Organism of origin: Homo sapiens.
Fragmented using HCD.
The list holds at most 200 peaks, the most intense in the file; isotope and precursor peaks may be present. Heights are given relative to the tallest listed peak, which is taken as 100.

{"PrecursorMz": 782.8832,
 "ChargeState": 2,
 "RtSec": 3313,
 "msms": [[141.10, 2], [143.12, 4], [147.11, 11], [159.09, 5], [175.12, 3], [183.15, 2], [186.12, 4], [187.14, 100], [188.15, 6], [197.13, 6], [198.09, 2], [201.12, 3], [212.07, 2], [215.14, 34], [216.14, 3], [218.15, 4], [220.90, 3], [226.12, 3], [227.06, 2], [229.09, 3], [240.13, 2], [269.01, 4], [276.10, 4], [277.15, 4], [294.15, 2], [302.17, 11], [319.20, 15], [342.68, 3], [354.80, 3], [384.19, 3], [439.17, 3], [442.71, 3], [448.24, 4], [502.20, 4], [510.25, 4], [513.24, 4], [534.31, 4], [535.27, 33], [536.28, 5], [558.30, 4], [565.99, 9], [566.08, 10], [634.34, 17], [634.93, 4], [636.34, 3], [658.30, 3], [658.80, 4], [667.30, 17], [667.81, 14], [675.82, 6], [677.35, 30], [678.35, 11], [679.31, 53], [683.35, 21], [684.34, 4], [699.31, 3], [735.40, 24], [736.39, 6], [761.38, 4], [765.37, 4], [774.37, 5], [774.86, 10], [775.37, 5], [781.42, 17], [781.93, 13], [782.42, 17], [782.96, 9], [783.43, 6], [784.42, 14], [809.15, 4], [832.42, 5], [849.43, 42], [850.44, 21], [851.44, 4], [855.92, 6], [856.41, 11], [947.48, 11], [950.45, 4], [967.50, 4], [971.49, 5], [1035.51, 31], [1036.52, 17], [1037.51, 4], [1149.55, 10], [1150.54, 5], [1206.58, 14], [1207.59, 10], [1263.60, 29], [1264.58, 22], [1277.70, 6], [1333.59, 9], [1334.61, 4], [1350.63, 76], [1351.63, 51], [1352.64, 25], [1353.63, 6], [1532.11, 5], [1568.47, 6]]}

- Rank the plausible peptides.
  TLSGGNWNTVSETAK
Certainty: 99%

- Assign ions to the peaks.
  y1 = 147.11, W immonium = 159.09, a2 = 187.14, a2 13C = 188.15, b2-H2O = 197.13, y2-NH3 = 201.12, b2 = 215.14, b2 13C = 216.14, y2 = 218.15, internal GGN = 229.09, b3 = 302.17, y3 = 319.20, y4 = 448.24, b6-NH3 = 513.24, y5 = 535.27, y5 13C = 536.28, y6 = 634.34, y13-NH3++ = 667.30, y13-NH3++ 13C = 667.81, y13++ = 675.82, b7-NH3 = 699.31, y7 = 735.40, p-NH3++ = 774.37, y8 = 849.43, y8 13C = 850.44, y8 13C2 = 851.44, y9 = 1035.51, y10 = 1149.55, y11 = 1206.58, y11 13C = 1207.59, y12 = 1263.60, y13-NH3 = 1333.59, y13 = 1350.63, y13 13C = 1351.63, y13 13C2 = 1352.64

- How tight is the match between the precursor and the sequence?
  Against the calculated m/z of 782.8837, the error is -0.7 ppm.

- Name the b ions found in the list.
  b2 and b3.

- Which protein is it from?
  Ribosomal protein S6 kinase alpha-1 (RPS6KA1, Q15418), residues 635 to 649.